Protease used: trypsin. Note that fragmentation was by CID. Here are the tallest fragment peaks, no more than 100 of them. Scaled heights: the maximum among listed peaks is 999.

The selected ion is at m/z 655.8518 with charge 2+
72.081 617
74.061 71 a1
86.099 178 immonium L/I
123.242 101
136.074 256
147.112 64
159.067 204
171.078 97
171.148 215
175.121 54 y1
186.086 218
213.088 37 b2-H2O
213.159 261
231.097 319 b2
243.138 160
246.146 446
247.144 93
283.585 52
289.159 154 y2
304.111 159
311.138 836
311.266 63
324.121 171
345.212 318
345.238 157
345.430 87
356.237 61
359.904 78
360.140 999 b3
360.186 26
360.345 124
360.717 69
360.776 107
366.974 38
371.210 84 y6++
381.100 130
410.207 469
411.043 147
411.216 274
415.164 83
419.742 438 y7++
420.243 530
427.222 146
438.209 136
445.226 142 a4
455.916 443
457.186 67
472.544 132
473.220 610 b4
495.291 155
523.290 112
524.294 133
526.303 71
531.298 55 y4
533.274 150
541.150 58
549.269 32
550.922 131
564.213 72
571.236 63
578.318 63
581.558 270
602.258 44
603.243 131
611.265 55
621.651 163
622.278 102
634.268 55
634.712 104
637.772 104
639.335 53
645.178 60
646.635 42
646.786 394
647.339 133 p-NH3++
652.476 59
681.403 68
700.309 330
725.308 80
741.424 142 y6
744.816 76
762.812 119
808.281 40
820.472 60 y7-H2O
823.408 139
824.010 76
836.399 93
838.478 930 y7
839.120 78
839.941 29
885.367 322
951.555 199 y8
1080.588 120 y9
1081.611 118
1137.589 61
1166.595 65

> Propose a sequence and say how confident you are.
#1 TEEIPPLIENR 99%

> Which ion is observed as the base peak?
m/z 360.140 is assigned as b3, that is, the first 3 residues (TEE), charge 1+.

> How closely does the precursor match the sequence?
The error is +1.0 ppm relative to the theoretical m/z of 655.8512.

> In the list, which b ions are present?
b2, b3 and b4.

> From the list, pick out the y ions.
y1, y2, y4, y6, y7, y8 and y9.